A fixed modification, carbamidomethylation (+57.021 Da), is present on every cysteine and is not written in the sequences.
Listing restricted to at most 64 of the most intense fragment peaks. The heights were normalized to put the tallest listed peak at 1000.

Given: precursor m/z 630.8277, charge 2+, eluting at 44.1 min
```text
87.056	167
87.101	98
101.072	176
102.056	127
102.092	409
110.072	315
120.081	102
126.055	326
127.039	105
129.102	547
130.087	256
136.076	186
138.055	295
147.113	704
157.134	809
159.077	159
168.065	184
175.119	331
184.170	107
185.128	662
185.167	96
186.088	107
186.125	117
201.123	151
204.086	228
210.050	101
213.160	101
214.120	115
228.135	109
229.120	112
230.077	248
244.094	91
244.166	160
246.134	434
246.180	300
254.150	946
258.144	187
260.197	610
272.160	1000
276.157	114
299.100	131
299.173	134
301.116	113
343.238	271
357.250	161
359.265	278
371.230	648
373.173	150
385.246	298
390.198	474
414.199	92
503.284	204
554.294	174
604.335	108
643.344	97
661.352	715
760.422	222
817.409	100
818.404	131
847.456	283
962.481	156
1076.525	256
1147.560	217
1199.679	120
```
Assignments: 87.056 = imm(N), 102.056 = imm(E), 129.102 = y1-H2O, 130.087 = y1-NH3, 147.113 = y1, 157.134 = a2, 185.128 = b2, 254.150 = GTI-H2O internal, 258.144 = y2-H2O, 272.160 = GTI internal, 276.157 = y2, 299.173 = b3, 301.116 = AND internal, 371.230 = VGTI internal, 373.173 = y3-NH3, 390.198 = y3, 414.199 = b4, 503.284 = y4, 604.335 = y5, 643.344 = y6-H2O, 661.352 = y6, 760.422 = y7, 847.456 = y8, 962.481 = y9, 1076.525 = y10, 1147.560 = y11
Best candidate: IANDSVGTINEK (confidence 99%)
PTMs: none; Chemical formula: C52H89N15O21; Monoisotopic mass: 1259.6357 Da; Explained intensity: 55%; Protein match: CTD small phosphatase-like protein 1 (scpl-1, Q8T3G2); Location: 287-298; Protein's organism: Caenorhabditis elegans; Measured neutral mass: 1259.641 Da

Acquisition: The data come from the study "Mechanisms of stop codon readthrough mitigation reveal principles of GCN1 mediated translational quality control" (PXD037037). The study's record names Caenorhabditis elegans and Homo sapiens. Peptides were produced with trypsin as the protease. Acquisition: HCD on Q Exactive HF.